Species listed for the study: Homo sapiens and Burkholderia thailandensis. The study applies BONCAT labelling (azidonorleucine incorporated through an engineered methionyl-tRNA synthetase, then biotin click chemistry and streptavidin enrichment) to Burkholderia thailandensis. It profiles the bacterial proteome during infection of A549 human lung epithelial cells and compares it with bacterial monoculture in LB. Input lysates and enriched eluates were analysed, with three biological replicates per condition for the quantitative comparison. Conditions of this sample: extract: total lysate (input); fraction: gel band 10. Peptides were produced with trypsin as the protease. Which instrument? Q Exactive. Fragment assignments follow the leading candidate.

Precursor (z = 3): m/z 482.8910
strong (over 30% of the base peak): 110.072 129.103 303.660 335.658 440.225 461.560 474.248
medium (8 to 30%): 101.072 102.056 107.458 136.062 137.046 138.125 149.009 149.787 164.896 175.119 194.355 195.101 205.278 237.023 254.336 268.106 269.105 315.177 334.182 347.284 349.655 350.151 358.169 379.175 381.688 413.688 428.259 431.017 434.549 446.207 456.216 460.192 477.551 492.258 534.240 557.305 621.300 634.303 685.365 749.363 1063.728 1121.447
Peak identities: 101.072 [imm Q] | 102.056 [imm E] | 110.072 [imm H] | 175.119 [y1] | 315.177 [a3] | 349.655 [b6++] | 379.175 [y3] | 413.688 [b7++] | 428.259 [y4-CH4SO] | 461.560 [precursor-CH4SO+++] | 474.248 [y4-H2O] | 492.258 [y4] | 557.305 [y5-CH4SO] | 621.300 [y5] | 634.303 [b6-CH4SO] | 685.365 [y6-CH4SO] | 749.363 [y6]
Putative peptide: GREM[Oxidation]AHQEIGM[Oxidation]R
Confidence: high
Runners-up: none
Modified residues: oxidation on M4 and oxidation on M11
Error: +0.6 ppm
Explained intensity: 43%
Cleavages seen: 5 of 11
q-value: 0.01
Organism: Burkholderia thailandensis
Observed mass: 1445.651 Da
Order not shown by the fragments: G1-H6, G10-M11